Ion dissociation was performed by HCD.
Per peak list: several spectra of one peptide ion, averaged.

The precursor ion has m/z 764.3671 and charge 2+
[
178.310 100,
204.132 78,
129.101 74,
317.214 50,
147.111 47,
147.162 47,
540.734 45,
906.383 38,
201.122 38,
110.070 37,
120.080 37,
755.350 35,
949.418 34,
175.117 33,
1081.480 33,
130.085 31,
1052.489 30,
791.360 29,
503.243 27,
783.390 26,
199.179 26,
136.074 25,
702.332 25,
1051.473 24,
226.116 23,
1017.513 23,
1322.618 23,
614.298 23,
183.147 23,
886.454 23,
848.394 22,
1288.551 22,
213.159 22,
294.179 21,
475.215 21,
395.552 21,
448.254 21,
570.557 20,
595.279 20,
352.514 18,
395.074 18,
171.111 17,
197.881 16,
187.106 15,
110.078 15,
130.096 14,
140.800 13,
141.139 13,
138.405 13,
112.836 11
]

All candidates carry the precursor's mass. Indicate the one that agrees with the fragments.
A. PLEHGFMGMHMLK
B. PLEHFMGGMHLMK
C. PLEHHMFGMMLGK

C, that is, PLEHHMFGMMLGK.

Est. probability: 0.99
Matched peaks: [(204.132, "y2"), (129.101, "y1-H2O"), (317.214, "y3"), (147.111, "y1"), (540.734, "b9 2+"), (110.070, "H immonium"), (120.080, "F immonium"), (755.350, "precursor-H2O 2+"), (949.418, "b8"), (130.085, "y1-NH3"), (1052.489, "y9 M+1"), (1051.473, "y9"), (614.298, "b5"), (183.147, "a2"), (475.215, "b8 2+"), (448.254, "y4"), (187.106, "y2-NH3")]